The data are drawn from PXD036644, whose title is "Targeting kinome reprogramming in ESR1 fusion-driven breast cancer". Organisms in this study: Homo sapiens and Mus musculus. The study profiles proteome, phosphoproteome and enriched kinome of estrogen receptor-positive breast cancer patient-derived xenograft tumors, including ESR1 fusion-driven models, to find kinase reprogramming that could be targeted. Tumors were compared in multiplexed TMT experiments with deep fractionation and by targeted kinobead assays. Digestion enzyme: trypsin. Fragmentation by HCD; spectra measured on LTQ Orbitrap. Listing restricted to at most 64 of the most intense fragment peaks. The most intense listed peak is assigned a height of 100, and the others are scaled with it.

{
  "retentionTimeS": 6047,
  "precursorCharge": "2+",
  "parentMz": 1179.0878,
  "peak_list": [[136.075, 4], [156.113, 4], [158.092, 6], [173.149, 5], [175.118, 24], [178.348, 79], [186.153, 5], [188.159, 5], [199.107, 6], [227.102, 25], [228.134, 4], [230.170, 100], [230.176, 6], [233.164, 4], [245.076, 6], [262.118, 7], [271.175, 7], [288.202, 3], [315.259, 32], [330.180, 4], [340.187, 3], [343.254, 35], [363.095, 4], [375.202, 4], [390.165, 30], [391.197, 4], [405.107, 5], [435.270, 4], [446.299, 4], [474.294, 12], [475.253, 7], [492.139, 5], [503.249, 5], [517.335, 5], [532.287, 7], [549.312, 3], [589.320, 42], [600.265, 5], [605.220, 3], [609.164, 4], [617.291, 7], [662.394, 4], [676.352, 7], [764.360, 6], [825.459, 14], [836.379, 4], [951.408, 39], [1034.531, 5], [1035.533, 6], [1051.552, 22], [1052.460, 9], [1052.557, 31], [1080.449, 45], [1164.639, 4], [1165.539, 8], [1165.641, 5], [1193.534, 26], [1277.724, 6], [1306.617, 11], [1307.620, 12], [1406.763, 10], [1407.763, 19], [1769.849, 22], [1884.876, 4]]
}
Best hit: (tmt)-IMDSC(cam)DELIPEYLNFIR - 0.99
Modifications: a TMT 6/10/11-plex tag on the N-terminus and carbamidomethylation on C5 | Calculated mass: 2356.1646 Da | Precursor error: -1.5 ppm | Explained intensity: 75% | Bonds covered: 15 of 16 | Observed mass: 2356.161 Da
Ion assignments: 230.170 -> tag ion, 1080.449 -> b7, 589.320 -> b3, 951.408 -> b6, 343.254 -> b1, 315.259 -> a1, 390.165 -> int(PEY), 1193.534 -> b8, 227.102 -> int(PE), 175.118 -> y1, 1051.552 -> y8, 825.459 -> y6, 1307.620 -> b9 M+1, 474.294 -> b2, 1306.617 -> b9, 1406.763 -> y11, 1052.460 -> a7, 1165.539 -> a8, 262.118 -> int(NF), 271.175 -> y2-NH3, 532.287 -> y4-NH3, 676.352 -> b4, 617.291 -> int(PEYLN), 1277.724 -> y10, 1035.533 -> y8-NH3 M+1, 245.076 -> int(DE), 764.360 -> int(PEYLNF), 199.107 -> int(PE-CO), 158.092 -> y1-NH3, 1034.531 -> y8-NH3, 1165.641 -> y9 M+1, 503.249 -> int(IPEY), 492.139 -> int(SC(cam)DE), 405.107 -> int(C(cam)DE), 228.134 -> int(LN), 446.299 -> a2, 1164.639 -> y9, 662.394 -> y5, 136.075 -> Y immonium, 375.202 -> int(LNF), 391.197 -> int(YLN), 363.095 -> int(DSC(cam)), 435.270 -> y3, 836.379 -> b5, 549.312 -> y4, 288.202 -> y2, 340.187 -> int(IPE)